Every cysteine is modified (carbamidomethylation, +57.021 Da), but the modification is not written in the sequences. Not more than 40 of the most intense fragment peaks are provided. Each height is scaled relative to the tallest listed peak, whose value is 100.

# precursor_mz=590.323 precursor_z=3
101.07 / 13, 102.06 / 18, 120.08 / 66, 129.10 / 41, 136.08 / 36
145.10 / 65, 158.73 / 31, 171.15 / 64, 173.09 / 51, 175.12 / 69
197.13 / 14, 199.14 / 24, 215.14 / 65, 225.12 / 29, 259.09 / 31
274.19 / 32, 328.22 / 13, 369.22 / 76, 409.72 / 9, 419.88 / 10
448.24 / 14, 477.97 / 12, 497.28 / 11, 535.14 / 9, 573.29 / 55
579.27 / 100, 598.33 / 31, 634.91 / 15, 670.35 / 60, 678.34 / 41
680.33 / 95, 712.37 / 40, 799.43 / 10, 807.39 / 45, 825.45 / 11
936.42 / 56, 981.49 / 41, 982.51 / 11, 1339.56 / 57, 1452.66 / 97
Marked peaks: y1 +R = 175.12, y3 +PP = 369.22, y4 +Q = 497.28, y5 +T = 598.33, y6 +N = 712.37, y7 +L = 825.45, b2 +TA = 173.09, a2 = 145.10, immonium Q = 101.07
Sequences that fit: {"TALDNKTSLLNTQPPR": 0.90}
Molecular formula: C75H129N23O26; Matched intensity: 23%; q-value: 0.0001; Protein: CLIP-associating protein 1 (CLASP1, Q7Z460); Residues: 1239-1254; Protein's organism: Homo sapiens; Order not fixed by the main ion series: T1-A2, L3-L9

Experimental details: In terms of species, the sample is from Homo sapiens. The protease here was trypsin. Data were collected on Q Exactive Plus. Fragments with a clear isotope pattern were recalculated as singly charged ions.